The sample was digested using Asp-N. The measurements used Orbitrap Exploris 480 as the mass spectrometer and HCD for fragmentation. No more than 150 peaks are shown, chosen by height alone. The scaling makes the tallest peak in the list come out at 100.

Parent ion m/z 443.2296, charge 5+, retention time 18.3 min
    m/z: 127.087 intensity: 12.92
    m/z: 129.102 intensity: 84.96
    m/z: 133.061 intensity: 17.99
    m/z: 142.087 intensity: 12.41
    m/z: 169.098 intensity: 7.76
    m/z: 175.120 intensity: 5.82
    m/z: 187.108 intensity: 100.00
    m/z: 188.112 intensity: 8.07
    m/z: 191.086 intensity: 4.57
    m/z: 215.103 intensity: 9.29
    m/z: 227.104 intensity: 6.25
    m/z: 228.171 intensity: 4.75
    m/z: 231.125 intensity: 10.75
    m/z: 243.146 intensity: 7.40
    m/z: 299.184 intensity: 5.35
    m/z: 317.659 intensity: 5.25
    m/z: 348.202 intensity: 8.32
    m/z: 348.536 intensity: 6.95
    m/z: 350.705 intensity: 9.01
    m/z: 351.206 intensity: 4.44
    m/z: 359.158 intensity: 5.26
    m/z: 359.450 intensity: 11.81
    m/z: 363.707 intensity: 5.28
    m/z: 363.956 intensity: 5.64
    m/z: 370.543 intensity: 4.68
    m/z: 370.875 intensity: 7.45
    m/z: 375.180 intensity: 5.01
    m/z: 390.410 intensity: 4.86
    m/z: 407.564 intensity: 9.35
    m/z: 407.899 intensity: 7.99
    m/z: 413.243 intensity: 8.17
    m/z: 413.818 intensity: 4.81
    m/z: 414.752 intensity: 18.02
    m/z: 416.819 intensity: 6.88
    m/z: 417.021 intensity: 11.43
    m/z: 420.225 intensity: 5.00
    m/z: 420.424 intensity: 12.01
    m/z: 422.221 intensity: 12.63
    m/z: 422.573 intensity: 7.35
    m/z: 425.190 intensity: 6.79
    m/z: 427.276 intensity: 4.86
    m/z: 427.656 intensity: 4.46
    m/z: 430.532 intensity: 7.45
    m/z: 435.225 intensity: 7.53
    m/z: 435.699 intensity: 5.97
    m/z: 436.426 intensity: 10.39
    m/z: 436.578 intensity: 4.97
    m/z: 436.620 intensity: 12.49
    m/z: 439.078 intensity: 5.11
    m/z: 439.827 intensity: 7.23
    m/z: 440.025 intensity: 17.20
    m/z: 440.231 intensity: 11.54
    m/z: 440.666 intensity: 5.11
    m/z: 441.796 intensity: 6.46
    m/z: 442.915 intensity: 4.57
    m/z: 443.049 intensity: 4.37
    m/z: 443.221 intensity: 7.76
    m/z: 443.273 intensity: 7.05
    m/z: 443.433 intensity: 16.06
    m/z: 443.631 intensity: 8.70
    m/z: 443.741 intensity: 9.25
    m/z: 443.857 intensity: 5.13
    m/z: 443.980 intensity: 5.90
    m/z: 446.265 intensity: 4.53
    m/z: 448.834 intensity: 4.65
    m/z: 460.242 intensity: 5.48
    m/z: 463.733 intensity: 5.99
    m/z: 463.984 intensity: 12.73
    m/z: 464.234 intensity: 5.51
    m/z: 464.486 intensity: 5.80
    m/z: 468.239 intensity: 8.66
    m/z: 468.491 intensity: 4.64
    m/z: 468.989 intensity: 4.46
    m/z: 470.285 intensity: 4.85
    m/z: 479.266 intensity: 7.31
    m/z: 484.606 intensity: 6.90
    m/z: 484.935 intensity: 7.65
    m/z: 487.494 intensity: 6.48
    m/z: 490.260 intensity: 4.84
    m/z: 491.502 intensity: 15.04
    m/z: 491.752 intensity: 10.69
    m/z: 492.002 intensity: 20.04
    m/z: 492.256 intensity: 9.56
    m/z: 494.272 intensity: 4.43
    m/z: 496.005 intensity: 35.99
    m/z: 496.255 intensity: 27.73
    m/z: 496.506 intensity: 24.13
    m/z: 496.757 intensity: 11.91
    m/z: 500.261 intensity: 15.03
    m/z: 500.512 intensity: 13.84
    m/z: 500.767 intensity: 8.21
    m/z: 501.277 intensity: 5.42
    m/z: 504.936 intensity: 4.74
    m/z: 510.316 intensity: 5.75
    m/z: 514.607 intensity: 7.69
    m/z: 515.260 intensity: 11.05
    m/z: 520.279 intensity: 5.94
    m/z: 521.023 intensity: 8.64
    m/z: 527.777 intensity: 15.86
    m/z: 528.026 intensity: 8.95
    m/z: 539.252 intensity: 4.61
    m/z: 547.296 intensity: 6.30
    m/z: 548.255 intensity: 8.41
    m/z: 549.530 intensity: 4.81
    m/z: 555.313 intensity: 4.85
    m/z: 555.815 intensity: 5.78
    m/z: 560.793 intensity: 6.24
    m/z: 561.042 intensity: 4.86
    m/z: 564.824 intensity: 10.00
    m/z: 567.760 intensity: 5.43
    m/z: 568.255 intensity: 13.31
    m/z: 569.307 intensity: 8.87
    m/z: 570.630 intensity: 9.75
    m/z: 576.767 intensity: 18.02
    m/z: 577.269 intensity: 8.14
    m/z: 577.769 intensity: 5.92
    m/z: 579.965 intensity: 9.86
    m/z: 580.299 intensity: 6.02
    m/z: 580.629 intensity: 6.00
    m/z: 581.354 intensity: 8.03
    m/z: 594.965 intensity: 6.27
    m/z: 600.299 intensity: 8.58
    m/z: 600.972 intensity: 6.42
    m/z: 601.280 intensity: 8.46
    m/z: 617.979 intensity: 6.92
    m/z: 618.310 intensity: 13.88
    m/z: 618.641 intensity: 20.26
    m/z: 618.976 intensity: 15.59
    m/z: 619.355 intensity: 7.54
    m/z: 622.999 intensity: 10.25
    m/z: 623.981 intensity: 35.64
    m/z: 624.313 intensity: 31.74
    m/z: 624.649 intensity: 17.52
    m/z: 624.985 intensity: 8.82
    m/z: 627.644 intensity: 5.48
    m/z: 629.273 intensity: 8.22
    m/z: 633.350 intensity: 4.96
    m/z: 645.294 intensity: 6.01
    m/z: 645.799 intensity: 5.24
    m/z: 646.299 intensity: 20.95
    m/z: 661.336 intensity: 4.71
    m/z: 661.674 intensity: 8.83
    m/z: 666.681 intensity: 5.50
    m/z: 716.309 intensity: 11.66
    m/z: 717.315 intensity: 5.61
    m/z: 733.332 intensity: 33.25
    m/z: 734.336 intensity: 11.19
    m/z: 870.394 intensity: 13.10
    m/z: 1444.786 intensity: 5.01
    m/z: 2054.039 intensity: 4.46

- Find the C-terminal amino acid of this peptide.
  N = asparagine.

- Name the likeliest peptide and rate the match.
  #1 DVKAARPGKHGPQHSMRPEN (confidence 99%)

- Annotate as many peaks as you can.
  133.061 y1, 187.108 a2, 188.112 a2 iso1, 215.103 b2, 299.184 int(AAR), 359.158 y3, 375.180 int(SMR), 420.225 y19 5+, 420.424 y19 5+ iso1, 427.276 int(KAAR), 430.532 y11 3+, 435.699 y7 2+, 439.827 precursor-NH3 5+, 440.025 precursor-NH3 5+ iso1, 515.260 y4, 539.252 y9-H2O 2+, 548.255 y9 2+, 567.760 y10-H2O 2+, 568.255 y10-NH3 2+, 576.767 y10 2+, 577.269 y10 2+ iso1, 577.769 y10 2+ iso2, 600.299 y16 3+, 623.981 y17 3+, 624.313 y17 3+ iso1, 624.649 y17 3+ iso2, 624.985 y17 3+ iso3, 629.273 y5-NH3, 645.294 y11 2+, 645.799 y11 2+ iso1, 646.299 y5, 666.681 y18 3+, 716.309 y6-NH3, 717.315 y6-NH3 iso1, 733.332 y6, 734.336 y6 iso1, 870.394 y7